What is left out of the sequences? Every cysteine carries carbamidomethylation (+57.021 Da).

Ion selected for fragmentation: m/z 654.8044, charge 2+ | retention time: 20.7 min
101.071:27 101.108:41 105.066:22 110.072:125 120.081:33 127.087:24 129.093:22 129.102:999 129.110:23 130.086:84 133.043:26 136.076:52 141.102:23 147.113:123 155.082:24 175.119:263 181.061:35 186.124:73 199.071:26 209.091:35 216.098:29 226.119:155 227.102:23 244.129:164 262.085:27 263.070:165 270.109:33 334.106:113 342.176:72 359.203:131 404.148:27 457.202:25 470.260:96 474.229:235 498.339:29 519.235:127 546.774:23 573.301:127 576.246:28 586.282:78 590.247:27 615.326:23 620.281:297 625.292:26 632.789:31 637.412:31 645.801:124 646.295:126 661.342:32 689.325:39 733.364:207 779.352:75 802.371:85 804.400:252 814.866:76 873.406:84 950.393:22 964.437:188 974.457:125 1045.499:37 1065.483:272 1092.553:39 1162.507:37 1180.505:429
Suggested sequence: KDTCALTCPSR (prob. 99%)
Mods: only the fixed ones | Formula: C51H89N17O19S2 | Cleavages seen: 9 of 10 | Protein match: Signal peptide, CUB and EGF-like domain-containing protein 3 (SCUBE3, Q8IX30) | Measured neutral mass: 1307.594 Da
Peak labels:
  1180.505 y10
  620.281 y5
  1065.483 y9
  175.119 y1
  804.400 y7
  733.364 y6
  964.437 y8
  244.129 b2
  226.119 b2-H2O
  359.203 y3
  519.235 y4
  646.295 precursor-NH3^2
  645.801 precursor-H2O^2
  342.176 y3-NH3
  101.108 a1
  689.325 b6
  1162.507 y10-H2O
  576.246 b5
  262.085 int TC
  133.043 Imm-C(cam)
  227.102 b2-NH3
  950.393 b8

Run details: The analysed material came from Homo sapiens. Label-free proteomic comparison of the two craniopharyngioma subtypes, adamantinomatous (ACP) and papillary (PCP), using frozen tumor tissue. Six ACP and six PCP tumors were each analysed by single-run LC-MS/MS to find subtype-associated protein changes. Sample conditions: material: tumor tissue; clinical group: adamantinomatous craniopharyngioma. The proteins had been digested by trypsin. Tandem mass spectra were obtained on Q Exactive Plus by means of HCD fragmentation.